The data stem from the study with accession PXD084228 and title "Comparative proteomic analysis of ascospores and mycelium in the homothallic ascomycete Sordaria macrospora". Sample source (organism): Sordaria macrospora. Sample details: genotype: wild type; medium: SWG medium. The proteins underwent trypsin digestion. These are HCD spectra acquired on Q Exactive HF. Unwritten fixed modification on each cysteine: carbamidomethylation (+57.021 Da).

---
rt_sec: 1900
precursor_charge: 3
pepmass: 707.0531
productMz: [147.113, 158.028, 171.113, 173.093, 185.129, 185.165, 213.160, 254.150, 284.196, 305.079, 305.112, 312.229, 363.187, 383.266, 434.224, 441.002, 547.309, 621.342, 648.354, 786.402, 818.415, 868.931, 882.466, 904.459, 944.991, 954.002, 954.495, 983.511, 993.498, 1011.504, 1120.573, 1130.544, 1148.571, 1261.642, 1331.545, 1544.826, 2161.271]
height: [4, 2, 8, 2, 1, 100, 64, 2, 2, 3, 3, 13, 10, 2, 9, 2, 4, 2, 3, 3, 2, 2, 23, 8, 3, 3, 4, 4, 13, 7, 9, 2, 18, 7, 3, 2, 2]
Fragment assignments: 147.113 y1; 363.187 y3; 434.224 y4; 547.309 y5; 648.354 y6; 882.466 y8; 1011.504 y9; 1148.571 y10; 1261.642 y11; 818.415 y15++; 868.931 y16++; 904.459 y17++; 954.002 y18++; 213.160 b2; 312.229 b3; 383.266 b4; 173.093 y3-H2O++; 993.498 y9-H2O; 1130.544 y10-H2O; 944.991 y18-H2O++; 185.165 a2; 171.113 internal-VA; 185.129 internal-LA; 284.196 internal-IVA
First choice: VIVATSSSLLHT[+27.9949]PHTLASEK
Probability correct: 0.80
Next best: something else 0.20